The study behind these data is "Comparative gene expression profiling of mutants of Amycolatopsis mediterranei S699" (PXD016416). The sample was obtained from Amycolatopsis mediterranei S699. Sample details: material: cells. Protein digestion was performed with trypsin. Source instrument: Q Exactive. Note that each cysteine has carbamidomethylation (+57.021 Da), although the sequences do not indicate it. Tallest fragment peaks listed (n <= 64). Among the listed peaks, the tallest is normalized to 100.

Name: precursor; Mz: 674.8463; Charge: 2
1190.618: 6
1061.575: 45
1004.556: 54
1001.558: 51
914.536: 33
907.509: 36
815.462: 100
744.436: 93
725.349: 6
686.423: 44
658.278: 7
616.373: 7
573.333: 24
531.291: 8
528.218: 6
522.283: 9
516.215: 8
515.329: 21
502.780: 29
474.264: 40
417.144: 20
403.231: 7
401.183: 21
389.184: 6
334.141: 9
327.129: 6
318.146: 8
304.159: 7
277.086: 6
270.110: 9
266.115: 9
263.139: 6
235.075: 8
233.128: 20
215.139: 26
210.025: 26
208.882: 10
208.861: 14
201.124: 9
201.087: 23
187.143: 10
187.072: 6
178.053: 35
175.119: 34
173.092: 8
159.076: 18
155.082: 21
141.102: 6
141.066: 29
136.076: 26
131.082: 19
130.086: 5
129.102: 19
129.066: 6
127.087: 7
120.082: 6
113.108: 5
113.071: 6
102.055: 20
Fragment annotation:
175.119 → y_1 +R
515.329 → y_5
616.373 → y_6 +T
744.436 → y_8 +AG
1004.556 → y_10 +PY
502.780 → y_10++
1061.575 → y_11 +G
531.291 → y_11++
1190.618 → y_12 +E
159.076 → b_2 +GT
522.283 → y_11-H2O++
141.066 → b_2-H2O
270.110 → b_3-H2O
327.129 → b_4-H2O
658.278 → b_7-H2O
131.082 → a_2
318.146 → GPY internal
389.184 → GPYA internal
102.055 → imm. E
136.076 → imm. Y
Plausible peptides: {"GTEGPYAGTGGLIR": "99%"}
Mods: none; Theoretical neutral mass: 1347.6783 Da; Precursor mass error: -0.2 ppm; Cleavages seen: 7 of 13; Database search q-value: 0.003; Protein: 3-isopropylmalate dehydrogenase (leuB, A0A9R0U733); Protein's organism: Amycolatopsis mediterranei; Neutral mass: 1347.678 Da; Specificity: one end was not made by the enzyme; Residues the ladder does not order: G1-T2, P5-Y6, A7-G8, G10-I13